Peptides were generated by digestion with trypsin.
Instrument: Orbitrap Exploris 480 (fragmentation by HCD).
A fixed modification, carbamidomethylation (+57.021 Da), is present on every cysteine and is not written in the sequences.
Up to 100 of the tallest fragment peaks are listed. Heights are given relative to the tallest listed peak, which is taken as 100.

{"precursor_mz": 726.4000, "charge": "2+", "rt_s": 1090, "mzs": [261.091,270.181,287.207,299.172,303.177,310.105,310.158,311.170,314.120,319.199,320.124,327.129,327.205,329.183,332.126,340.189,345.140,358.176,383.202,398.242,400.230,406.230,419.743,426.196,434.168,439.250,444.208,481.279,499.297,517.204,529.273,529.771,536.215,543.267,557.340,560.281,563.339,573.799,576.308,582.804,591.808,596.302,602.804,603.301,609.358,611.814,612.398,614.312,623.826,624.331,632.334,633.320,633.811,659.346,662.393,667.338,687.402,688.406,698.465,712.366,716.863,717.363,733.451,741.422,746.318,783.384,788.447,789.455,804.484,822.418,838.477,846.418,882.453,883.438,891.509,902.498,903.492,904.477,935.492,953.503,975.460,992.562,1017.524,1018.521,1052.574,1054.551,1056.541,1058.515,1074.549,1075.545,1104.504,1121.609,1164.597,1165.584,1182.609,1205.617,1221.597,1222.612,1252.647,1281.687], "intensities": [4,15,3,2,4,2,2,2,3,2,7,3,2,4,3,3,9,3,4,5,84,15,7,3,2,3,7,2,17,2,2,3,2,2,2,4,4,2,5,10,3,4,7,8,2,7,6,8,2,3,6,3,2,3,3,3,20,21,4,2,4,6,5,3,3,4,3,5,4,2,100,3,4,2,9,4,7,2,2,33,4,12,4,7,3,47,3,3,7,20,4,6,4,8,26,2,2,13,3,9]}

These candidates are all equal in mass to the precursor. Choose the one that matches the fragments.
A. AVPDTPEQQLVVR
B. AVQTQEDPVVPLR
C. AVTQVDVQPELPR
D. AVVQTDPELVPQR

D

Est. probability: 90%
Labelled peaks: b3 270.181 | y2 303.177 | internal VQT-H2O 311.170 | internal QTD-H2O 327.129 | internal VVQ 327.205 | internal VQT 329.183 | internal PEL 340.189 | internal QTD 345.140 | y3-NH3 383.202 | b4 398.242 | y3 400.230 | y7²⁺ 419.743 | internal VQTD 444.208 | b5-H2O 481.279 | y10-H2O²⁺ 582.804 | y10²⁺ 591.808 | b6-H2O 596.302 | b6 614.312 | y11-H2O²⁺ 632.334 | y6 741.422 | y7 838.477 | b9-H2O 935.492 | b9 953.503 | b10 1052.574 | y9 1054.551 | y10-H2O 1164.597 | y10-NH3 1165.584 | y10 1182.609 | y11 1281.687